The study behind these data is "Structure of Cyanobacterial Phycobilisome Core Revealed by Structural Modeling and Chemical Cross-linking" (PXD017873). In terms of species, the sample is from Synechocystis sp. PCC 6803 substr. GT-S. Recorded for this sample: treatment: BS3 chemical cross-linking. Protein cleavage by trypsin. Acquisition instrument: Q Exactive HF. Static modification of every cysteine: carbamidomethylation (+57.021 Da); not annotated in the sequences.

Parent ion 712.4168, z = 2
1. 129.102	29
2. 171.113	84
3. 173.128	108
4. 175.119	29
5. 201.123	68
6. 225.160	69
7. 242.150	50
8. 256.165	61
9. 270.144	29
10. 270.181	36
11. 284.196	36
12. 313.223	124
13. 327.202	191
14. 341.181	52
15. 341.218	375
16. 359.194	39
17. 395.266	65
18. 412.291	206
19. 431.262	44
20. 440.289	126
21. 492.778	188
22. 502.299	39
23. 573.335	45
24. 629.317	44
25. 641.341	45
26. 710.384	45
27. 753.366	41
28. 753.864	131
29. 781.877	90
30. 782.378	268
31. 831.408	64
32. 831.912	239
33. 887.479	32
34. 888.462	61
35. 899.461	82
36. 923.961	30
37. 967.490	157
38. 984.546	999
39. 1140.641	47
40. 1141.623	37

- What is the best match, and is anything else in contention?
  VALGVPGASVAAGVQK [99%]

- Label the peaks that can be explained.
  129.10 -> y1-H2O+; 171.11 -> b2+; 242.15 -> internal ALG; 270.18 -> internal LGV; 284.20 -> b3+; 313.22 -> a4+; 341.22 -> b4+; 412.29 -> a5+; 431.26 -> y4+; 440.29 -> b5+; 492.78 -> y11++; 502.30 -> y5+; 573.34 -> y6+; 984.55 -> y11+; 1140.64 -> y13+

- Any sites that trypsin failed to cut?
  Zero missed sites.

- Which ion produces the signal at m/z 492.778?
  m/z 492.778: y11++, the last 11 residues (PGASVAAGVQK), charge 2+.

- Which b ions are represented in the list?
  b2, b3, b4 and b5.